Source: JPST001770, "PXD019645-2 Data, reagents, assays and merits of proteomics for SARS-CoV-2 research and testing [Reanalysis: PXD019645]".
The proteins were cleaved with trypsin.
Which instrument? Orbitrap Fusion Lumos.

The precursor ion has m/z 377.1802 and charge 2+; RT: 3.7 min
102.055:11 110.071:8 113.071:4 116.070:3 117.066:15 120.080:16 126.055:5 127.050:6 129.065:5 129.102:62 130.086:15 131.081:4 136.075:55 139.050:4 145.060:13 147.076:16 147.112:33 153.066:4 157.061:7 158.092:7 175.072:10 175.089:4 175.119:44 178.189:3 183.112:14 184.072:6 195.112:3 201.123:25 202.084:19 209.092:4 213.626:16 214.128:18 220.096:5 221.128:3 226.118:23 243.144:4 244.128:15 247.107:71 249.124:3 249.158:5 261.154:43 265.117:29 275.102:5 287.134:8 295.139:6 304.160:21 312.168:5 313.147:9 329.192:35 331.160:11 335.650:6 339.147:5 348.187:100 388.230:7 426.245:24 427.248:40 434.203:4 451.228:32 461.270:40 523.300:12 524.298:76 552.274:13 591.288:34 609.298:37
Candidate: GSGTFER
Probability: 0.95
Mods: none
Chemical formula: C31H48N10O12
Calculated monoisotopic mass: 752.3453 Da
Precursor error: +0.7 ppm
Explained intensity: 24%
Backbone bonds with an ion: 5 of 6
Neutral mass: 752.346 Da
Stretches of unproven order: G1-S2
Assignments: 102.06 (immonium E) | 117.07 (a2) | 120.08 (immonium F) | 127.05 (b2-H2O) | 145.06 (b2) | 158.09 (y1-NH3) | 175.12 (y1) | 184.07 (b3-H2O) | 202.08 (b3) | 287.13 (y2-NH3) | 304.16 (y2) | 434.20 (y3-NH3) | 451.23 (y3) | 552.27 (y4) | 591.29 (y5-H2O) | 609.30 (y5)